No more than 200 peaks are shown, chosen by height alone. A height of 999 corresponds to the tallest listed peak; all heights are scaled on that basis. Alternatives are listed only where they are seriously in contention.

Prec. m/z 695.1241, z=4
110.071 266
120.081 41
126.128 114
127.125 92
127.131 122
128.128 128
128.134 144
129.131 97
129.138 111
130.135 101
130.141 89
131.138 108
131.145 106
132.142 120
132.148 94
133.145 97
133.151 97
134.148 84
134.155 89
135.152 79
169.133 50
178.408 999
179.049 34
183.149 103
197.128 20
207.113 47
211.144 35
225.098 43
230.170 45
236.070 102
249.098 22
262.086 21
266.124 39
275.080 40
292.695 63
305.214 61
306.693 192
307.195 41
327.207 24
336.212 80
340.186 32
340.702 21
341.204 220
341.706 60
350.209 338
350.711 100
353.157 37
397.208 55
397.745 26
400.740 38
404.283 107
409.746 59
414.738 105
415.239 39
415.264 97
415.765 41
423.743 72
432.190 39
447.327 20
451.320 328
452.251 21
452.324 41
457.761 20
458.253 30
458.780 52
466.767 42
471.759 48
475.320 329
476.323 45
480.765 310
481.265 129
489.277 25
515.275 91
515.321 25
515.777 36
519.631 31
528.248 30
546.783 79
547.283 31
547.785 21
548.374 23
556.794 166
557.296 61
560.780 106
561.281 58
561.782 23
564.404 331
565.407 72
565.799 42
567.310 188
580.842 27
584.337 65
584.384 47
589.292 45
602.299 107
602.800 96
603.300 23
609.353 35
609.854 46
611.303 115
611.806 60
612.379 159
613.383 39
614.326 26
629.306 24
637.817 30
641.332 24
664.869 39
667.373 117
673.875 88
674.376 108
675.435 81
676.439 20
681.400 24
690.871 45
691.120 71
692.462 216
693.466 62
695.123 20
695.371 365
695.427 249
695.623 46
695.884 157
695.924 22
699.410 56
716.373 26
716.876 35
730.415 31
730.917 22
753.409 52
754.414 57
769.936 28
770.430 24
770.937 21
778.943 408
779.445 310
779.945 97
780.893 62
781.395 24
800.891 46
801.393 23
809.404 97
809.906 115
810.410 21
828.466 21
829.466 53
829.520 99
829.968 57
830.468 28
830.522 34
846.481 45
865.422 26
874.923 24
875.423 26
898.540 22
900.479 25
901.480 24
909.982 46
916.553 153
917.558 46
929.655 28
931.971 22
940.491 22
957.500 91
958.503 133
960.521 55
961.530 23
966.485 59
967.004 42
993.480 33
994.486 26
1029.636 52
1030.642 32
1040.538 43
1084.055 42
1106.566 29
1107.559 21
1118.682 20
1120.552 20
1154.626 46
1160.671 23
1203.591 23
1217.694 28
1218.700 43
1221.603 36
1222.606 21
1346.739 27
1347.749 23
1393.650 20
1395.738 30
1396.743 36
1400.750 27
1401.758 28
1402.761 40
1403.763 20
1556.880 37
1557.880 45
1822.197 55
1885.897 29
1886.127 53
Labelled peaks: 451.320 = y1; 564.404 = y2; 692.462 = y3; 829.520 = y4; 415.264 = y4^2; 916.553 = y5; 458.780 = y5^2; 1029.636 = y6; 515.321 = y6^2; 1160.671 = y7; 580.842 = y7^2; 1217.694 = y8; 609.353 = y8^2; 1346.739 = y9; 673.875 = y9^2; 730.415 = y10^2; 1556.880 = y11; 778.943 = y11^2; 519.631 = y11^3; 829.466 = y12^2; 404.283 = b1; 475.320 = b2; 612.379 = b3; 306.693 = b3^2; 699.410 = b4; 350.209 = b4^2; 846.481 = b5; 423.743 = b5^2; 960.521 = b6; 480.765 = b6^2; 1120.552 = b7; 560.780 = b7^2; 1221.603 = b8; 611.303 = b8^2; 716.373 = b10^2; 780.893 = b11^2; 809.404 = b12^2; 874.923 = b13^2; 675.435 = y3-NH3; 898.540 = y5-H2O; 664.869 = y9-H2O^2; 769.936 = y11-H2O^2; 900.479 = y13-H2O^2; 957.500 = y14-H2O^2; 681.400 = b4-H2O; 341.204 = b4-H2O^2; 828.466 = b5-H2O; 414.738 = b5-H2O^2; 471.759 = b6-H2O^2; 1203.591 = b8-H2O; 602.299 = b8-H2O^2; 800.891 = b12-NH3^2; 447.327 = a2; 584.384 = a3; 690.871 = precursor-NH3^4; 695.123 = precursor^4; 183.149 = internal PI-CO; 211.144 = internal PI; 225.098 = internal HS; 262.086 = internal C(+57.02)T; 266.124 = internal HQ; 275.080 = internal NC(+57.02); 340.186 = internal PIE; 353.157 = internal SHQ; 397.208 = internal PIEG; 528.248 = internal PIEGM; 641.332 = internal PIEGML; 110.071 = imm. H; 120.081 = imm. F; 305.214 = intact tag; 126.128 = tag reporter; 127.125 = tag reporter; 127.131 = tag reporter; 128.128 = tag reporter; 128.134 = tag reporter; 129.131 = tag reporter; 129.138 = tag reporter; 130.135 = tag reporter; 130.141 = tag reporter; 131.138 = tag reporter; 131.145 = tag reporter; 132.142 = tag reporter; 132.148 = tag reporter; 133.145 = tag reporter; 133.151 = tag reporter; 134.148 = tag reporter; 134.155 = tag reporter; 135.152 = tag reporter; 307.195 = b3^2 13C; 341.706 = b4-H2O^2 13C; 350.711 = b4^2 13C; 415.239 = b5-H2O^2 13C; 415.765 = y4^2 13C; 452.324 = y1 13C; 476.323 = b2 13C; 481.265 = b6^2 13C; 561.281 = b7^2 13C; 561.782 = b7^2 13C2; 565.407 = y2 13C; 602.800 = b8-H2O^2 13C; 603.300 = b8-H2O^2 13C2; 609.854 = y8^2 13C; 611.806 = b8^2 13C; 613.383 = b3 13C; 674.376 = y9^2 13C; 676.439 = y3-NH3 13C; 691.120 = precursor-NH3^4 13C; 693.466 = y3 13C; 716.876 = b10^2 13C; 730.917 = y10^2 13C; 779.445 = y11^2 13C; 779.945 = y11^2 13C2; 781.395 = b11^2 13C; 801.393 = b12-NH3^2 13C; 809.906 = b12^2 13C; 810.410 = b12^2 13C2; 829.968 = y12^2 13C; 830.468 = y12^2 13C2; 830.522 = y4 13C; 875.423 = b13^2 13C; 917.558 = y5 13C; 961.530 = b6 13C; 1030.642 = y6 13C; 1222.606 = b8 13C; 1347.749 = y9 13C; 1557.880 = y11 13C
Likeliest peptide: (+304.21)-VAHSFNC(+57.02)TPIEGMLSHQLK(+304.21), probability 99%
PTMs: a TMTpro tag on the N-terminus, carbamidomethylation on C7 and a TMTpro tag on K19
Error: +0.8 ppm
Backbone bonds with an ion: 18 of 18
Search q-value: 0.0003
Protein match: Proliferation-associated protein 2G4 (PA2G4, Q9UQ80)
Protein's organism: Homo sapiens
Observed mass: 2776.467 Da

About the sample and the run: Biological source: Homo sapiens. Conditions of this sample: strain: HCT116; material: cell lysate; extract: soluble fraction after 48-58 °C heat gradient; multiplexed treatments: water control, O-acetyl-ADP-ribose, ADP-ribose, nicotinamide, NAD, AMP (1 mM each). Proteins were digested with trypsin. MS2 spectra: HCD, acquired on Orbitrap Fusion Lumos.